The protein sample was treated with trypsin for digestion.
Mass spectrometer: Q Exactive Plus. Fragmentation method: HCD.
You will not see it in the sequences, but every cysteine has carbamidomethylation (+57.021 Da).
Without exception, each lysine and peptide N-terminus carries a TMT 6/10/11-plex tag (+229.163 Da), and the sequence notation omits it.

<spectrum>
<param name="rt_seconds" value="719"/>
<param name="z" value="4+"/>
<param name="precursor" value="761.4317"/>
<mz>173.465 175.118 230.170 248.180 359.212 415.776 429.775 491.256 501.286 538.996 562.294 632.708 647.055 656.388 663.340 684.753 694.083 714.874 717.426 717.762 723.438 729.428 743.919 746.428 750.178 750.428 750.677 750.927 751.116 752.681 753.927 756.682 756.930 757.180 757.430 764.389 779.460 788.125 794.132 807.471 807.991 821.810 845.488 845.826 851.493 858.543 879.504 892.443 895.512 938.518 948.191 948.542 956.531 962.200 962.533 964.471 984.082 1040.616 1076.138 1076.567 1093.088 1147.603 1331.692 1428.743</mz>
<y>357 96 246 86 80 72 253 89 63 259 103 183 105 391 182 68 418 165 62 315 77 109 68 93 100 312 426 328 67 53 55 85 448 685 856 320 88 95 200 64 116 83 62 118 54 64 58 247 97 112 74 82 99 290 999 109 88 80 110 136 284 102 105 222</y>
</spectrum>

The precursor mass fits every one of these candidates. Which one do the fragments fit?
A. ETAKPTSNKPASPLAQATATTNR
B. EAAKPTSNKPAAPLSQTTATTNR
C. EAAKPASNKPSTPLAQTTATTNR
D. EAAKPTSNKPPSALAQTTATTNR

EAAKPTSNKPPSALAQTTATTNR (D).

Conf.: 99%
Peak labels: {"175.118": "y1", "230.170": "whole tag", "359.212": "b1", "429.775": "b4++", "491.256": "y4", "501.286": "b3", "538.996": "b9+++", "562.294": "y5", "632.708": "b12+++", "656.388": "b13+++", "663.340": "y6", "694.083": "b14+++", "714.874": "y14++", "717.762": "b15+++", "756.930": "precursor-H2O++++", "757.180": "precursor-NH3++++", "757.430": "precursor-NH3++++ M+1", "764.389": "y7", "794.132": "b17+++", "807.991": "b9++", "851.493": "b19+++", "858.543": "b4", "892.443": "y8", "895.512": "y22+++", "984.082": "b13++", "1040.616": "b14++", "1076.138": "b15++", "1076.567": "y10", "1093.088": "y19++", "1147.603": "y11", "1331.692": "y13", "1428.743": "y14"}